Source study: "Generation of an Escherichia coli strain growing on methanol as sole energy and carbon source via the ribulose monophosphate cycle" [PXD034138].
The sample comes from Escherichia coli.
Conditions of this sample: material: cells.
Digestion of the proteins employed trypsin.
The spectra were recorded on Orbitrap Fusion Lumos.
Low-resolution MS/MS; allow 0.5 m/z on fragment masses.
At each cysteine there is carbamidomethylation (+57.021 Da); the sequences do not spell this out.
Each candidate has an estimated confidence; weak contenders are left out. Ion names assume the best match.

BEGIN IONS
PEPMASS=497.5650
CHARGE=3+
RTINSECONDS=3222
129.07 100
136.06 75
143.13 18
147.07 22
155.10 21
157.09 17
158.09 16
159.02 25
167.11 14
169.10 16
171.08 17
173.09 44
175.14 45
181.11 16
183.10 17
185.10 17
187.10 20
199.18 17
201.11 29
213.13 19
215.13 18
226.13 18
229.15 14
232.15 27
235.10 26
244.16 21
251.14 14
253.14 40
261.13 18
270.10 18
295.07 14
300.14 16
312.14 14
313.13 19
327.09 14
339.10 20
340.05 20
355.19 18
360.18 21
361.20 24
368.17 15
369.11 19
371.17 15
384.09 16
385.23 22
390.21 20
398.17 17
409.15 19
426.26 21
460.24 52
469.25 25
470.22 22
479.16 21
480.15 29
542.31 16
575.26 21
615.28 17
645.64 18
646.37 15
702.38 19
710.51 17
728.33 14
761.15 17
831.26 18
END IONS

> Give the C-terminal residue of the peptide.
The residue is arginine (R).

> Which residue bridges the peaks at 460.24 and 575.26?
Between the peaks lies a gap of 115.02, matching aspartate (D), for which the residue mass is 115.03.

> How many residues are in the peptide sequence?
It contains 12 residues.

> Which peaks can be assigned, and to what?
ion	m/z
y1 +R	175.14
y2 +G	232.15
y3 +E	361.20
y4 +V	460.24
y5 +D	575.26
y11++	710.51
b2 +AE	201.11
y1-H2O	157.09
y2-NH3	215.13
b2-H2O	183.10
a2	173.09
imm(W)	159.02

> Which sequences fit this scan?
AENCRVWDVEGR [99%]

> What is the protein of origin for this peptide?
4-aminobutyrate aminotransferase GabT (gabT, P22256), residues 30 to 41.

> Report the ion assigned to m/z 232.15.
The m/z 232.15 peak is y2, meaning the last 2 residues (GR), charge 1+.

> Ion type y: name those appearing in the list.
y1, y2, y3, y4, y5 and y11.